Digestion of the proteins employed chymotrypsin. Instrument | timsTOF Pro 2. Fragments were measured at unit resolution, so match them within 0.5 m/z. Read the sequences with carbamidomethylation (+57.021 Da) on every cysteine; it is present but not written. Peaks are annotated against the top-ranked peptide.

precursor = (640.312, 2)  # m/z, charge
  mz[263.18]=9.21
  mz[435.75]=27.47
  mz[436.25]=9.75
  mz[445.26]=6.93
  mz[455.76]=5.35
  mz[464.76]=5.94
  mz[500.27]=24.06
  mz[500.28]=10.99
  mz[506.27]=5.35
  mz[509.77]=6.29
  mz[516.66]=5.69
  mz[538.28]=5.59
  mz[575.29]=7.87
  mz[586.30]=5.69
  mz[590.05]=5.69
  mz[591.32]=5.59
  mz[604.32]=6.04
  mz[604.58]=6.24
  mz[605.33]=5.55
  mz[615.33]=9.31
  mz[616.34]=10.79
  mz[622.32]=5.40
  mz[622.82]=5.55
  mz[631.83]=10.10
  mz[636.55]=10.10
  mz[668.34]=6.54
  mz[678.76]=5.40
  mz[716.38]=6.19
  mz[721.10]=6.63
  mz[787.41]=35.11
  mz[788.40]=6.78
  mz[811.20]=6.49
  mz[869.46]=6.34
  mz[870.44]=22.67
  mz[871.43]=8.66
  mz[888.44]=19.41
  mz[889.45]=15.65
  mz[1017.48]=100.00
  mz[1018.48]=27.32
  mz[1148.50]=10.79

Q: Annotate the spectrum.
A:
y2 263.18
b8-H2O^2+ 435.75
b9-H2O^2+ 500.27
b5 615.33
b6 716.38
b7 787.41
b7 iso1 788.40
b8-H2O 870.44
b8 888.44
b9 1017.48
b9 iso1 1018.48
b10 1148.50

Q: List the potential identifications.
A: VRTEETATEML
Reliability: 0.99

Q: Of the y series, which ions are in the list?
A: y2.